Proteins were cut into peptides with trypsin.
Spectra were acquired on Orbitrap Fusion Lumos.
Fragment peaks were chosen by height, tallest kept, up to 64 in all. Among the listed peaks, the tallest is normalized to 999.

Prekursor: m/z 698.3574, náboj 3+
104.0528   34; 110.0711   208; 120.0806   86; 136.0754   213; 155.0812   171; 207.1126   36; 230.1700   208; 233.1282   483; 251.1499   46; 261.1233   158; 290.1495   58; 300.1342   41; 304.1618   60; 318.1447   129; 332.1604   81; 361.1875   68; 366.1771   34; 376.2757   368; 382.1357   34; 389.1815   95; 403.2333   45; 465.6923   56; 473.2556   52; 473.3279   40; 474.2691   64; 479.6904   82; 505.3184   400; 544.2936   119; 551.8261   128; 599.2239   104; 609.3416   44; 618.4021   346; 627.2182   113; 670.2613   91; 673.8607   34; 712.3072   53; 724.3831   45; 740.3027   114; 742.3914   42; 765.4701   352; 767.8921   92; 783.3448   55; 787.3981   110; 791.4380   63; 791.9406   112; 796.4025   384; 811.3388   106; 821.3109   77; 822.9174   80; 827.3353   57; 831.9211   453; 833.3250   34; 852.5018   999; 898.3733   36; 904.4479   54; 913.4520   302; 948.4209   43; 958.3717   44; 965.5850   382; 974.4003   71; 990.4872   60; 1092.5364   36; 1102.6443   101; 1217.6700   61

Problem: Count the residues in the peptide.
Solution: Number of residues: 17.

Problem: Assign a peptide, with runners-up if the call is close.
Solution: LGPYAGGMEDHLSFLEK[TMT6plex] [99%]

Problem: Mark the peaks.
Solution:
y5: 852.50
int(PY-CO): 233.13
y13 2+: 831.92
y2: 505.32
y12 2+: 796.40
y6: 965.59
y1: 376.28
y4: 765.47
y3: 618.40
y14 2+: 913.45
immonium Y: 136.08
tag ion: 230.17
immonium H: 110.07
int(GP): 155.08
int(PY): 261.12
int(GPY): 318.14
y7 2+: 551.83
y12-H2O 2+: 787.40
y7: 1102.64
int(GPYA): 389.18
y11 2+: 767.89
immonium F: 120.08
int(PYA): 332.16
y13-H2O 2+: 822.92
y8: 1217.67
y16 2+: 990.49
y14-H2O 2+: 904.45
int(HL): 251.15
y8 2+: 609.34
immonium M: 104.05
int(DHL): 366.18
int(EDH): 382.14
y9 2+: 673.86

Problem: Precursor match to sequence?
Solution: The calculated m/z equals 698.3573; accordingly, the error equals +0.1 ppm.

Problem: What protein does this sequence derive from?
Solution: Apolipoprotein A-IV (APOA4, M3W955), residues 329 to 345.

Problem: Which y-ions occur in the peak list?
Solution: y1, y2, y3, y4, y5, y6, y7, y8, y9, y11, y12, y13, y14 and y16.

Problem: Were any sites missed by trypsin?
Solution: Missed cleavages: none.